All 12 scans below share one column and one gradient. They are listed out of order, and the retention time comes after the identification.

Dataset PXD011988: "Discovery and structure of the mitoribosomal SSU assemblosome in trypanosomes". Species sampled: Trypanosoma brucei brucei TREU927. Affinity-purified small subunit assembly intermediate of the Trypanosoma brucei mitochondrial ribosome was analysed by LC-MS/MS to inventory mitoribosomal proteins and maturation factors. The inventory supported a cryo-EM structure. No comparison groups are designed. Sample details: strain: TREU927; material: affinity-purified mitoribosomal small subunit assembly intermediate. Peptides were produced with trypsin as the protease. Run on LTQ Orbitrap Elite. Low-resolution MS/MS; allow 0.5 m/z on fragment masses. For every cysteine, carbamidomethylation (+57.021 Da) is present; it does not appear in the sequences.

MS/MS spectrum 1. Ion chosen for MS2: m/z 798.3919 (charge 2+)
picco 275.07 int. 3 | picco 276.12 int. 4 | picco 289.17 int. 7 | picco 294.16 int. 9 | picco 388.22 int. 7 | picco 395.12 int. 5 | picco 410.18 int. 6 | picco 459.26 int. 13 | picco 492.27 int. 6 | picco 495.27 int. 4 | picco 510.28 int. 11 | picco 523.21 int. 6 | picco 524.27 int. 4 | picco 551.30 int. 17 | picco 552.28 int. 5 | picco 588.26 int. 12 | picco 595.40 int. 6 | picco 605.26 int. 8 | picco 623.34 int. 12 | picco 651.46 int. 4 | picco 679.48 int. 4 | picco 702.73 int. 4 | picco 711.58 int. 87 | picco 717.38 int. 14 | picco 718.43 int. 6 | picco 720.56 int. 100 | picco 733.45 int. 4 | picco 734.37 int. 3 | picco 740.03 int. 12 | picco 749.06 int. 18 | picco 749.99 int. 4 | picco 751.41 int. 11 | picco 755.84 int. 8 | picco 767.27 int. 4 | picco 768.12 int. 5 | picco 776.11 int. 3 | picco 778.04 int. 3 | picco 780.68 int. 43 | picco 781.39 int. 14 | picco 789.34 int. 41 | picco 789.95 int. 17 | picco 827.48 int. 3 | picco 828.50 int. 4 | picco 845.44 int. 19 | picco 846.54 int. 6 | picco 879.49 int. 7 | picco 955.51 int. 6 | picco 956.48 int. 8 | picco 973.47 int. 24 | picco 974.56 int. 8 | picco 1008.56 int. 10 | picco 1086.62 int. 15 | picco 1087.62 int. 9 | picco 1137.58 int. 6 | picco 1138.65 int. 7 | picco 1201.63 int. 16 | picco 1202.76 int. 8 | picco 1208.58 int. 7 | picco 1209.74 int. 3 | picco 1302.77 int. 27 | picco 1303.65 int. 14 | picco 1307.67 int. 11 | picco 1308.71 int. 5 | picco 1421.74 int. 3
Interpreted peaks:
289.17	y2+ +NR
388.22	y3+ +V
459.26	y4+ +A
588.26	y5+ +E
717.38	y6+ +E
845.44	y7+ +Q
973.47	y8+ +Q
1086.62	y9+ +L
1201.63	y10+ +D
1302.77	y11+ +T
720.56	y12++ +H
749.06	y13++ +G
294.16	b3+ +VGH
395.12	b4+ +T
510.28	b5+ +D
623.34	b6+ +L
751.41	b7+ +Q
879.49	b8+ +Q
1008.56	b9+ +E
1137.58	b10+ +E
1208.58	b11+ +A
1307.67	b12+ +V
827.48	y7-H2O+
828.50	y7-NH3+
955.51	y8-H2O+
956.48	y8-NH3+
740.03	y13-H2O++
276.12	b3-H2O+
492.27	b5-H2O+
605.26	b6-H2O+
733.45	b7-H2O+
595.40	a6+
711.58	b13++ or y12-H2O++
789.34	prec-H2O++
718.43	y6+ isotope
846.54	y7+ isotope
974.56	y8+ isotope
1087.62	y9+ isotope
1202.76	y10+ isotope
1209.74	b11+ isotope
1303.65	y11+ isotope
1308.71	b12+ isotope
Candidate: VGHTDLQQEEAVNR (very strong)
Recorded at 9.2 min

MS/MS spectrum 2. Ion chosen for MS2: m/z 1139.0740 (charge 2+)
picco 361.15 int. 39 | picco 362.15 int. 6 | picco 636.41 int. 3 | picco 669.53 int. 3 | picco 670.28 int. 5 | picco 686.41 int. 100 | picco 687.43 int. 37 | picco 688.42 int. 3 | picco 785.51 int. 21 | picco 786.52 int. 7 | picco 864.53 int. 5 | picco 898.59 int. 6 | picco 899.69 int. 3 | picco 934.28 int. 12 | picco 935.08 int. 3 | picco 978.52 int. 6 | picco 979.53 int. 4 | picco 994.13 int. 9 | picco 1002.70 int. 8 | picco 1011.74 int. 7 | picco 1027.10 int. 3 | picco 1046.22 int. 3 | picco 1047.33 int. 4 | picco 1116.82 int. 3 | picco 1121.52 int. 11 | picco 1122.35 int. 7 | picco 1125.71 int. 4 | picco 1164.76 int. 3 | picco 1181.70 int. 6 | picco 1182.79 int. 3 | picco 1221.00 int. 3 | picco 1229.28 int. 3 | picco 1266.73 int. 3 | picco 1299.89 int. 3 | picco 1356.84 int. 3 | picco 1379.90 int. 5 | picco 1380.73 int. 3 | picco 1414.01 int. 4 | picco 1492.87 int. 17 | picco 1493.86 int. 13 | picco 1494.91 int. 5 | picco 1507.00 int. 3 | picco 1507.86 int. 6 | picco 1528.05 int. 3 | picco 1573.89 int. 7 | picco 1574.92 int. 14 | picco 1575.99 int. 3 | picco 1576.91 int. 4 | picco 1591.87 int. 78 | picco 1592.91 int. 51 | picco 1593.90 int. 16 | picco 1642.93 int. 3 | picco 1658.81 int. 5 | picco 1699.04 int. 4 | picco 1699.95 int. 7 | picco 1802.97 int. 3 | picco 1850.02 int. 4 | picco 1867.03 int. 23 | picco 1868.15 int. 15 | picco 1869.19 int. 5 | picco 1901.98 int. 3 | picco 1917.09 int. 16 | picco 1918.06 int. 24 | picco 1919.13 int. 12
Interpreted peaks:
361.15	y2+ +WR
686.41	y5+ +PLD
785.51	y6+ +V
898.59	y7+ +L
1011.74	y8+ +L
1125.71	y9+ +N
1299.89	y11+ +SS
1356.84	y12+ +G
1699.04	y17+
1867.03	y19+ +PA
934.28	y19++
1002.70	y20++ +H
1046.22	y21++ +S
636.41	b7+
864.53	b10+ +GGN
978.52	b12+ +GG
1266.73	b15+ +SSN
1492.87	b17+ +LL
1591.87	b18+ +V
1917.09	b21+ +PLD
1850.02	y19-NH3+
1573.89	b18-H2O+
1574.92	b18-NH3+
362.15	y2+ isotope
687.43	y5+ isotope
786.52	y6+ isotope
899.69	y7+ isotope
979.53	b12+ isotope
1493.86	b17+ isotope
1575.99	b18-NH3+ isotope
1592.91	b18+ isotope
1868.15	y19+ isotope
Candidate: VSSHPAGGGNGGSSNLLVPLDWR (very strong)
Recorded at 45.2 min

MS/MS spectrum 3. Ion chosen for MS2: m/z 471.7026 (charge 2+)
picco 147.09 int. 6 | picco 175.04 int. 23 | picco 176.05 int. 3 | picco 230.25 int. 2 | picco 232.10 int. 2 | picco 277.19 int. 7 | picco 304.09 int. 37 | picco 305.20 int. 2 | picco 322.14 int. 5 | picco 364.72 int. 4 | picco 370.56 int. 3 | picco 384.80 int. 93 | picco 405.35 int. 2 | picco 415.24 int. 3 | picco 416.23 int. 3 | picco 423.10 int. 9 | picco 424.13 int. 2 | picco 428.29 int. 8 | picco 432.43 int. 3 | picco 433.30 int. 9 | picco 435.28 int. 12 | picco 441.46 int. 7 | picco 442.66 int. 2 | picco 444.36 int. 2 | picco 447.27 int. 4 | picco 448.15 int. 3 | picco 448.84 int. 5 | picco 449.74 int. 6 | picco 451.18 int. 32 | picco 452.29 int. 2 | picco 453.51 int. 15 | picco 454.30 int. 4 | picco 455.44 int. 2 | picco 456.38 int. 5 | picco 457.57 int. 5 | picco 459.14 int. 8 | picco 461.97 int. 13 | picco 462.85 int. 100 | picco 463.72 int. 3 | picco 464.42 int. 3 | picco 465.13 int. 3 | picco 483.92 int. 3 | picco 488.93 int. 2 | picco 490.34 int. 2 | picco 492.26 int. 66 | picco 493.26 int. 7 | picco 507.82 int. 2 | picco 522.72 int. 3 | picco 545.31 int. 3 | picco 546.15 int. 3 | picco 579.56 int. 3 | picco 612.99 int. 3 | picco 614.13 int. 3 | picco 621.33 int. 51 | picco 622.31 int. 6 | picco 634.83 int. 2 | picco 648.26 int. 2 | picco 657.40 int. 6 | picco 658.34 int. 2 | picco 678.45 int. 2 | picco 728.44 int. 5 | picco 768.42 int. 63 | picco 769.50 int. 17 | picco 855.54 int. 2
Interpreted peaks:
435.28	y3+ +MER
492.26	y4+ +G
621.33	y5+ +E
768.42	y6+ +F
384.80	y6++
322.14	b3+ +SSF
451.18	b4+ +E
433.30	b4-H2O+
147.09	a2+
175.04	b2+ or y1+
304.09	y2+ or b3-H2O+
462.85	prec-H2O++
452.29	b4+ isotope
493.26	y4+ isotope
622.31	y5+ isotope
769.50	y6+ isotope
Candidate: SSFEGMER (very strong)
Recorded at 11.7 min

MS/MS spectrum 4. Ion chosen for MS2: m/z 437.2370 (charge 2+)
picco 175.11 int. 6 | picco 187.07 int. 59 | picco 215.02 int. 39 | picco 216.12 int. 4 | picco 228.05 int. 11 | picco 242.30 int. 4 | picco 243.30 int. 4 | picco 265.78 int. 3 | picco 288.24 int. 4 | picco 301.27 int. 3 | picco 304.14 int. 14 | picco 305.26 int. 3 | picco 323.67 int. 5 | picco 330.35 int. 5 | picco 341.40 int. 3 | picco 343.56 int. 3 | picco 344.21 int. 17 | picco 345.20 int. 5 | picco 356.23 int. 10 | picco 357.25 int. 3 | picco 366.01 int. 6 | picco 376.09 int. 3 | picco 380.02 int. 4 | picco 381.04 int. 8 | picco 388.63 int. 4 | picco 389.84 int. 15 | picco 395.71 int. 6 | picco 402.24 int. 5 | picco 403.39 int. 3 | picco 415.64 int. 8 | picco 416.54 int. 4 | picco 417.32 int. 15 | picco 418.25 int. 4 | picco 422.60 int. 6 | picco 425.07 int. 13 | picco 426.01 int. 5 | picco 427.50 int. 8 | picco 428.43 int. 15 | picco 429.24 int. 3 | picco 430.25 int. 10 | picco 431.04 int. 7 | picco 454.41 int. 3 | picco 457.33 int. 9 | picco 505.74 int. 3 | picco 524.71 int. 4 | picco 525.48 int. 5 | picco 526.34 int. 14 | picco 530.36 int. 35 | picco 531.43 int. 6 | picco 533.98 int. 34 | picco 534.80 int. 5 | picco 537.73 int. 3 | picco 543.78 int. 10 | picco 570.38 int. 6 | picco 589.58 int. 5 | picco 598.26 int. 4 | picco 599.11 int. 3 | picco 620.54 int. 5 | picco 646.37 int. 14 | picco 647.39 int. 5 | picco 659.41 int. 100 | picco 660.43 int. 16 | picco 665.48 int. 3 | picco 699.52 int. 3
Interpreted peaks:
175.11	y1+ +R
304.14	y2+ +E
417.32	y3+ +L
530.36	y4+ +L
659.41	y5+ +E
215.02	b2+ +DV
344.21	b3+ +E
457.33	b4+ +L
570.38	b5+ +L
187.07	a2+
428.43	prec-H2O++
418.25	y3+ isotope
531.43	y4+ isotope
660.43	y5+ isotope
Candidate: DVELLER (very strong)
Recorded at 24.3 min

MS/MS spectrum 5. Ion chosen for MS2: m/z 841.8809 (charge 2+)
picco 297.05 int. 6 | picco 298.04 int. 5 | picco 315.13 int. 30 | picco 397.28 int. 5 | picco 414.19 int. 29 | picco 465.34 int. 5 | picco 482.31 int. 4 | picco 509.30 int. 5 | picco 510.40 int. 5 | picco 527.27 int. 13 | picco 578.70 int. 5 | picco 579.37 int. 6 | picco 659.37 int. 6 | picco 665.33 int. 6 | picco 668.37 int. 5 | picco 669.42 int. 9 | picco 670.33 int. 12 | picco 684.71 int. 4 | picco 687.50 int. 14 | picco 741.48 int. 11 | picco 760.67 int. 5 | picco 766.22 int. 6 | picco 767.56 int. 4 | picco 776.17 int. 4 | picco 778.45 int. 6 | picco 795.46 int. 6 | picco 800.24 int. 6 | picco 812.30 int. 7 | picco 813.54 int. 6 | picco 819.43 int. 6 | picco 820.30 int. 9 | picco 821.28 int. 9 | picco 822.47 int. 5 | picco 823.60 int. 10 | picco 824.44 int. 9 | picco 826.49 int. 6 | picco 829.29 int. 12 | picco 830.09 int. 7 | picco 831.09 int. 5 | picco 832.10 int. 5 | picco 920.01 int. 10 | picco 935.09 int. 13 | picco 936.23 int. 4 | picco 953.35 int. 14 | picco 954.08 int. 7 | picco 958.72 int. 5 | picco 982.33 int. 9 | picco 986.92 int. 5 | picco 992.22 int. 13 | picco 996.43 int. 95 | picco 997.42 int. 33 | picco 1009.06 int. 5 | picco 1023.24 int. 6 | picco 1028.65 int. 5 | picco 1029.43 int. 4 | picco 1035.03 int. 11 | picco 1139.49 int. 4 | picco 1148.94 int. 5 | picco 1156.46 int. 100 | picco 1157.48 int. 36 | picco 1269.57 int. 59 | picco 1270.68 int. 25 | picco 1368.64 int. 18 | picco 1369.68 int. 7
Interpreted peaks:
665.33	y5+
812.30	y6+ +F
996.43	y8+ +PS
1156.46	y9+ +C
578.70	y9++
1269.57	y10+ +I
1368.64	y11+ +V
741.48	y12++ +L
315.13	b3+ +NSL
414.19	b4+ +V
527.27	b5+ +I
687.50	b6+ +C
1139.49	y9-NH3+
397.28	b4-NH3+
509.30	b5-H2O+
510.40	b5-NH3+
669.42	b6-H2O+
670.33	b6-NH3+
659.37	a6+
997.42	y8+ isotope
1157.48	y9+ isotope
1270.68	y10+ isotope
1369.68	y11+ isotope
Candidate: NSLVICPSFMDDER (very strong)
Recorded at 49.0 min

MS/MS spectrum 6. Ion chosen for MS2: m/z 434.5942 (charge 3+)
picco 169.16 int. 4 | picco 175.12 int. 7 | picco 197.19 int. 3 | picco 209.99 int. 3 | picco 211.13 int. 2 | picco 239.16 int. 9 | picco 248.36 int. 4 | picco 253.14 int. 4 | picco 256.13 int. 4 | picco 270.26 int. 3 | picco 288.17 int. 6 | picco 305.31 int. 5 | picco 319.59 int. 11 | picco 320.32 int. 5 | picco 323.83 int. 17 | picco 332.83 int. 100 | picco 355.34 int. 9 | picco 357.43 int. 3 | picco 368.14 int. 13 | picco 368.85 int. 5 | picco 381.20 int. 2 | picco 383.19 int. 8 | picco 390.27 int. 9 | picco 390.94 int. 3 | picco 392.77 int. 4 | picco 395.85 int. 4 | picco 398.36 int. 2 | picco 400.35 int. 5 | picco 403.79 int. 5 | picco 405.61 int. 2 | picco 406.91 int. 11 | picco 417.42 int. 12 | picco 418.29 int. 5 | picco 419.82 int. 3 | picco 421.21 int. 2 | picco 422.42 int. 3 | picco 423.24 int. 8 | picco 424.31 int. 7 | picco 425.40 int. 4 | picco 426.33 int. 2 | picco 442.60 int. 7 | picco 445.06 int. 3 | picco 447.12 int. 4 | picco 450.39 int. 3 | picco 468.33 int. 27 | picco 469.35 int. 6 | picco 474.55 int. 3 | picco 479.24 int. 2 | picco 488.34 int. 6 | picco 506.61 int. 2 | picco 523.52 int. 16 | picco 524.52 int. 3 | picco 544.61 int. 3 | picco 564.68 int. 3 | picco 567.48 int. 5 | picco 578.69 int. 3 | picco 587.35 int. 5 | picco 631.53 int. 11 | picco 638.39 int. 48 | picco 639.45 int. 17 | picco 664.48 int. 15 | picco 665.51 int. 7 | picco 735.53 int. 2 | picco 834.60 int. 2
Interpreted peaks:
355.34	y3+ +AHK
468.33	y4+ +L
567.48	y5+ +V
664.48	y6+ +P
332.83	y6++
390.27	y7++ +D
256.13	b2+ +VR
523.52	b5+ +PAV
638.39	b6+ +D
319.59	b6++
735.53	b7+ +P
368.14	b7++
834.60	b8+ +V
239.16	b2-NH3+
469.35	y4+ isotope
524.52	b5+ isotope
639.45	b6+ isotope
665.51	y6+ isotope
Candidate: VRPAVDPVLAHK (very strong)
Recorded at 8.4 min

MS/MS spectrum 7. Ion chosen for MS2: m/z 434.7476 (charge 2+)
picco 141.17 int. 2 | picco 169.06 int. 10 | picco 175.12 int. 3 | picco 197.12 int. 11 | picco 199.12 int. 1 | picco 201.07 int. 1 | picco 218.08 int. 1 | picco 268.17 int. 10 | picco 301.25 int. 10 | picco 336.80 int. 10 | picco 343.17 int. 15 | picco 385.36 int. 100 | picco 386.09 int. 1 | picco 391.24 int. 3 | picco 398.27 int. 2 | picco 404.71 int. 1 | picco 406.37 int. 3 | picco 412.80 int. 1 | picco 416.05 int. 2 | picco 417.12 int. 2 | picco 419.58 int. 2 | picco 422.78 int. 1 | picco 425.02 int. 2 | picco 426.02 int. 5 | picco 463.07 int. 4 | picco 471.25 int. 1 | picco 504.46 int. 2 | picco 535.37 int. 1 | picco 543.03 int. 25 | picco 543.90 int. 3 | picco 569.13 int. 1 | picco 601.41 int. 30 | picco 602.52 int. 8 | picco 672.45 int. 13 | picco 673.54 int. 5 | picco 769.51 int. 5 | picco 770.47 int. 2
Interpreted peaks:
175.12	y1+ +R
391.24	y3+ +SE
504.46	y4+ +L
601.41	y5+ +P
301.25	y5++
672.45	y6+ +A
336.80	y6++
769.51	y7+ +P
385.36	y7++
197.12	b2+ +VP
268.17	b3+ +A
169.06	a2+
426.02	prec-H2O++
602.52	y5+ isotope
673.54	y6+ isotope
770.47	y7+ isotope
Candidate: VPAPLSER (very strong)
Recorded at 10.8 min

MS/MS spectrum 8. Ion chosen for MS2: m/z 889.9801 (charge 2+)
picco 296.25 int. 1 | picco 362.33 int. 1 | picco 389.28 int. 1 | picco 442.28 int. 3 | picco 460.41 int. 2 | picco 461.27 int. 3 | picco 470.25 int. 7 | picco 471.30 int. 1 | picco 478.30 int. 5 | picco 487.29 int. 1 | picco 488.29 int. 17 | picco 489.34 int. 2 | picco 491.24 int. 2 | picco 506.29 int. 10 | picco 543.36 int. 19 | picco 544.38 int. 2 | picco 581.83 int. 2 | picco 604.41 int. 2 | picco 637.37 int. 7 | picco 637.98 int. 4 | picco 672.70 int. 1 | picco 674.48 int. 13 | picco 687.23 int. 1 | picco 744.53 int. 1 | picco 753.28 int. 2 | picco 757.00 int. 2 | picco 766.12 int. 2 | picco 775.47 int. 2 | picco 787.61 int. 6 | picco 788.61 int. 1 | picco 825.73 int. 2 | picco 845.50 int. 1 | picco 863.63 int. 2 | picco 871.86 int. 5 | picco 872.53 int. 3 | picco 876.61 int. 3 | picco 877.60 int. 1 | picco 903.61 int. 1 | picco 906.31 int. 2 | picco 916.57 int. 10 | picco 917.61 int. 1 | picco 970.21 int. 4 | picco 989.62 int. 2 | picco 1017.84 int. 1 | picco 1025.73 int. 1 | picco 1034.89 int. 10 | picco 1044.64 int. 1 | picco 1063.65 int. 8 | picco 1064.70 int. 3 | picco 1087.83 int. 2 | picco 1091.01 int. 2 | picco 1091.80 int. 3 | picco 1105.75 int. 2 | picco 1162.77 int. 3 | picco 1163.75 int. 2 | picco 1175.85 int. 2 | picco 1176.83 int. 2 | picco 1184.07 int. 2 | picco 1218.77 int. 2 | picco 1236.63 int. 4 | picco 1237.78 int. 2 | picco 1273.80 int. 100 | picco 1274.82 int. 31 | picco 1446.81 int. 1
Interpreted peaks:
543.36	y5+
674.48	y6+ +M
787.61	y7+ +I
916.57	y8+ +E
1063.65	y9+ +F
1273.80	y11+ +PL
637.37	y11++
766.12	y14++ +TGV
506.29	b5+
863.63	b8+ +PLF
1105.75	b10+ +EI
1236.63	b11+ +M
1446.81	b13+ +PI
389.28	b4-H2O+
488.29	b5-H2O+
845.50	b8-H2O+
478.30	a5+
544.38	y5+ isotope
788.61	y7+ isotope
917.61	y8+ isotope
1064.70	y9+ isotope
1237.78	b11+ isotope
1274.82	y11+ isotope
Candidate: FTTGVPLFEIMPISAR (very strong)
Recorded at 74.2 min

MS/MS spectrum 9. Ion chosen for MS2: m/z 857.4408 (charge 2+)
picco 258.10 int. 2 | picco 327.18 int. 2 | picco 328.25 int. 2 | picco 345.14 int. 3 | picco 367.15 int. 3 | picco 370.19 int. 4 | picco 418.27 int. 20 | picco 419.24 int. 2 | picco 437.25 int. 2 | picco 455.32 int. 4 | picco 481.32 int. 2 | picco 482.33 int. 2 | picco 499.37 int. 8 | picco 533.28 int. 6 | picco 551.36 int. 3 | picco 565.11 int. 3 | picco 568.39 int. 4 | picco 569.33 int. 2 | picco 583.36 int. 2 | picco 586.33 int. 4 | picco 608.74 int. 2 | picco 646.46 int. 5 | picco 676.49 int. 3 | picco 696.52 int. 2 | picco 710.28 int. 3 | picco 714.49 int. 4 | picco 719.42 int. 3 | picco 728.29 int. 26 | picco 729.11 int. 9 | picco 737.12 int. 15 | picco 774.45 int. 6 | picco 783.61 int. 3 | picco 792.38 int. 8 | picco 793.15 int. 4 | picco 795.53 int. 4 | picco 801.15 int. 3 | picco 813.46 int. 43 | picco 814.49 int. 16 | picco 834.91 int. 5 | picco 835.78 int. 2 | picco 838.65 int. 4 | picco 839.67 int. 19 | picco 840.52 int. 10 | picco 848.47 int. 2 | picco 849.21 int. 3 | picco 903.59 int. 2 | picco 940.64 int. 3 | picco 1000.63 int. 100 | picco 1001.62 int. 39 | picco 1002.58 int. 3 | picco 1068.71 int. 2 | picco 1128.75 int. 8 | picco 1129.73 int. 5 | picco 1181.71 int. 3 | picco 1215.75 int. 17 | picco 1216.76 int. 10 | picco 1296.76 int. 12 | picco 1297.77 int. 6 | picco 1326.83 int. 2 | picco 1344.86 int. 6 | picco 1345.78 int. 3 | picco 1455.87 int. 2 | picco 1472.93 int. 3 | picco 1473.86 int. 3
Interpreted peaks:
418.27	y4+
533.28	y5+ +D
646.46	y6+ +L
774.45	y7+ +Q
903.59	y8+ +E
1000.63	y9+ +P
1128.75	y10+ +K
1215.75	y11+ +S
1344.86	y12+ +E
1472.93	y13+ +Q
737.12	y13++
801.15	y14++ +Q
370.19	b3+ +LQQ
499.37	b4+ +E
586.33	b5+ +S
714.49	b6+ +K
940.64	b8+ +PE
1068.71	b9+ +Q
1181.71	b10+ +L
1296.76	b11+ +D
1326.83	y12-H2O+
1455.87	y13-NH3+
481.32	b4-H2O+
568.39	b5-H2O+
696.52	b6-H2O+
783.61	a7+
419.24	y4+ isotope
1001.62	y9+ isotope
1129.73	y10+ isotope
1216.76	y11+ isotope
1297.77	b11+ isotope
1345.78	y12+ isotope
1473.86	y13+ isotope
Candidate: LQQESKPEQLDSVGR (very strong)
Recorded at 12.9 min

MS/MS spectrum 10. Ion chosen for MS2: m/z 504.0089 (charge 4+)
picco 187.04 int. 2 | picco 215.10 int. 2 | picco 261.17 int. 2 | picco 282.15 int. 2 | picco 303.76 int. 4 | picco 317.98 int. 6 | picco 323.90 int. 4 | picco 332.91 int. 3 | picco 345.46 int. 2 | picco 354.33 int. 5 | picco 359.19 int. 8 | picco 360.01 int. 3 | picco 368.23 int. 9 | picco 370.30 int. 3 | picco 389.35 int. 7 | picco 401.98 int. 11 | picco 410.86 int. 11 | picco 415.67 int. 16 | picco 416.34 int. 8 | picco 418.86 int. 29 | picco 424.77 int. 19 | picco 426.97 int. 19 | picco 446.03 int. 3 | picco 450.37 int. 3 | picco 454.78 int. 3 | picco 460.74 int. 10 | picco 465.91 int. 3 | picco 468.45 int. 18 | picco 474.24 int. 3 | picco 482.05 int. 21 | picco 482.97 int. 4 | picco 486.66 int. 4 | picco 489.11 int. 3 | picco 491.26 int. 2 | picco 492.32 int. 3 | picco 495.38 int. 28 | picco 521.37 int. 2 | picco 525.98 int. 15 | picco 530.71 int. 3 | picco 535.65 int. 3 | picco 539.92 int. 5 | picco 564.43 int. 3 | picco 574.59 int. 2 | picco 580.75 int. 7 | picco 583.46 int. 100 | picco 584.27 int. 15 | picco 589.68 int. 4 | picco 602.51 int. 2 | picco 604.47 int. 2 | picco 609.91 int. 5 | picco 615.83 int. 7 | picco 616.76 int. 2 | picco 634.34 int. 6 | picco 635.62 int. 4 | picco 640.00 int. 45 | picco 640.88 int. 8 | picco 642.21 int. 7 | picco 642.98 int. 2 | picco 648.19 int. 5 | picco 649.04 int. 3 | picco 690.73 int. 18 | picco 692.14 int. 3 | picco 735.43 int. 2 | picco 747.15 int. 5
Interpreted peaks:
474.24	y4+
418.86	y7++ +PHQ
468.45	y8++ +V
525.98	y9++ +D
583.46	y10++ +D
640.00	y11++ +L
426.97	y11+++
690.73	y12++ +T
460.74	y12+++
521.37	b6+
634.34	b7+ +L
735.43	b8+ +T
368.23	b8++
424.77	b9++ +L
415.67	b9-H2O++
Candidate: APSHGALTLDDVPHQEAVR (very strong)
Recorded at 22.1 min

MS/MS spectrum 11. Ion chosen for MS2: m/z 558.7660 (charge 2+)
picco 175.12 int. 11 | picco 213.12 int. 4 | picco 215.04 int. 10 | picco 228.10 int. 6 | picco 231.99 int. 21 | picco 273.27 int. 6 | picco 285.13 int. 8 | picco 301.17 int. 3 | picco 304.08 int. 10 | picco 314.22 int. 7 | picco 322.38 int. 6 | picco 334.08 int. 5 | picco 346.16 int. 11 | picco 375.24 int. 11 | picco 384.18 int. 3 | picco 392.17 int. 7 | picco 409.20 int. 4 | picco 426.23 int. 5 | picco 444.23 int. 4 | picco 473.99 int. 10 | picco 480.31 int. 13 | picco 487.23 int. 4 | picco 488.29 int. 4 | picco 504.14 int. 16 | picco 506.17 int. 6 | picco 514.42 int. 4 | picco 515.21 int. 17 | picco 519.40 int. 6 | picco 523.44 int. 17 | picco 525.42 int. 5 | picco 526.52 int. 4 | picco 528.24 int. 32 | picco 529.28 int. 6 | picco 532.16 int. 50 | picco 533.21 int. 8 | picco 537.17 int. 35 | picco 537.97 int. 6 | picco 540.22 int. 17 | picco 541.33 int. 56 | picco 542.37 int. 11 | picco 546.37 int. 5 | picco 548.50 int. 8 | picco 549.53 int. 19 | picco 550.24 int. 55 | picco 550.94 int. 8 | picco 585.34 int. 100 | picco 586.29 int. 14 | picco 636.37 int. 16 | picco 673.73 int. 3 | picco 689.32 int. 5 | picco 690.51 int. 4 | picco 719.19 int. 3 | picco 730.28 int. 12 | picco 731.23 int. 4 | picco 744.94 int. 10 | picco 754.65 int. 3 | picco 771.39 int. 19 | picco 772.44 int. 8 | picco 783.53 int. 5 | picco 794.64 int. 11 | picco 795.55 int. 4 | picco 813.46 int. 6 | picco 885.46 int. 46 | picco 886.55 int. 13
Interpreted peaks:
175.12	y1+ +R
304.08	y2+ +E
375.24	y3+ +A
488.29	y4+ +L
585.34	y5+ +P
771.39	y6+ +W
885.46	y7+ +N
523.44	y8++ +C
231.99	b2+ +AC
346.16	b3+ +N
532.16	b4+ +W
813.46	b7+ +PLA
215.04	b2-NH3+
515.21	b4-NH3+
550.24	prec-H2O++
533.21	b4+ isotope
586.29	y5+ isotope
772.44	y6+ isotope
886.55	y7+ isotope
Candidate: ACNWPLAER (very strong)
Recorded at 25.3 min

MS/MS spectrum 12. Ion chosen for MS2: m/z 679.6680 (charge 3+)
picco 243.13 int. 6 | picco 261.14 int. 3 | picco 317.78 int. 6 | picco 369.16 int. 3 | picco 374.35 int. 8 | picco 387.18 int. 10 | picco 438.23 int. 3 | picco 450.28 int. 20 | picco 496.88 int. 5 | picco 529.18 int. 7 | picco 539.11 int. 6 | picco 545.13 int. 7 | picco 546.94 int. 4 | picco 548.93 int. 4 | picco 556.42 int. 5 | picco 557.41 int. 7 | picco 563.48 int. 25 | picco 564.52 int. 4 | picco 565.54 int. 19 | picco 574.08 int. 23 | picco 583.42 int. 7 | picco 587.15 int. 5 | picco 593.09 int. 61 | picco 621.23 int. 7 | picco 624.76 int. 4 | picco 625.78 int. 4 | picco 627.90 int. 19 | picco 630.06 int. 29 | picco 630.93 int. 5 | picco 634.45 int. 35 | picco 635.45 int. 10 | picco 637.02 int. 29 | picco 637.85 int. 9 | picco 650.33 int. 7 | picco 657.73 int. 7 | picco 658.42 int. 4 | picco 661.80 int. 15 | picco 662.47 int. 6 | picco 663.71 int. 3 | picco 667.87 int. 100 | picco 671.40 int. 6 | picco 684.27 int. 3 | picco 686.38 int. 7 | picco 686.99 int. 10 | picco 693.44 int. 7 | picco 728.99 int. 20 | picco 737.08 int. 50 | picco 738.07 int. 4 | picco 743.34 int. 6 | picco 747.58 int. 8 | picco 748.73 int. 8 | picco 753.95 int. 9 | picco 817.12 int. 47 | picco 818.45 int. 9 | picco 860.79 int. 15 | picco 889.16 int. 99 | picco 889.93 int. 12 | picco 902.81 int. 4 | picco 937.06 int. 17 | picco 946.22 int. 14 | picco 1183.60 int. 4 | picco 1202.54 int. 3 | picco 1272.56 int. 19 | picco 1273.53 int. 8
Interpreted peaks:
450.28	y3+ +FRK
563.48	y4+ +I
634.45	y5+ +A
317.78	y5++
747.58	y6+ +L
374.35	y6++
818.45	y7+ +A
496.88	y9++ +SS
565.54	y10++ +H
630.06	y11++ +E
686.38	y12++ +L
737.08	y13++ +T
817.12	y14++ +C
860.79	y15++ +S
574.08	y15+++
889.16	y16++ +G
593.09	y16+++
261.14	b2+ +EM
946.22	b17++
243.13	b2-H2O+
387.18	b4-H2O+
1272.56	b12-H2O+
728.99	b14-H2O++
937.06	b17-H2O++
637.02	b12-H2O++ or y17+++
564.52	y4+ isotope
635.45	y5+ isotope
1273.53	b12-H2O+ isotope
Candidate: EMGSCTLEHSSALAIFRK (very strong)
Recorded at 35.0 min